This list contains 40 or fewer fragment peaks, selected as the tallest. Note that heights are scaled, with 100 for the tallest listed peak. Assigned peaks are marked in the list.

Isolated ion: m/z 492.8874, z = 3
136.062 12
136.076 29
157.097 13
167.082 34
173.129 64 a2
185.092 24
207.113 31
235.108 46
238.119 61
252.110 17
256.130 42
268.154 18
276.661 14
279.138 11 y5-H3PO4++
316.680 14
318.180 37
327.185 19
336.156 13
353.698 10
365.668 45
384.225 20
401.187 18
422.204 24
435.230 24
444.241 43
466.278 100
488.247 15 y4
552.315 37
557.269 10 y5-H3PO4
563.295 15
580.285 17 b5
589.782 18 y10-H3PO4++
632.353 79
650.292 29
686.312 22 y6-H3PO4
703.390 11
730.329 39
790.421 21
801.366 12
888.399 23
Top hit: SINHQIES[Phospho]PSER (90%)
Modifications: phosphorylation on S8
Formula: C57H94N19O25P
Monoisotopic mass: 1475.6406 Da
Error: -0.1 ppm
Share of listed intensity explained: 14%
Neutral mass: 1475.640 Da
Order not shown by the fragments: S1-Q5, I6-S8, P9-R12

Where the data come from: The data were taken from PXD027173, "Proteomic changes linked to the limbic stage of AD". In terms of species, the sample is from Homo sapiens. Recorded for this sample: material: brain tissue, hippocampal formation; clinical group: Alzheimer's disease (Braak stage III-IV); extract: Fe(III)-IMAC phosphopeptide enrichment. The digestion used trypsin. Acquired on Q Exactive HF with HCD.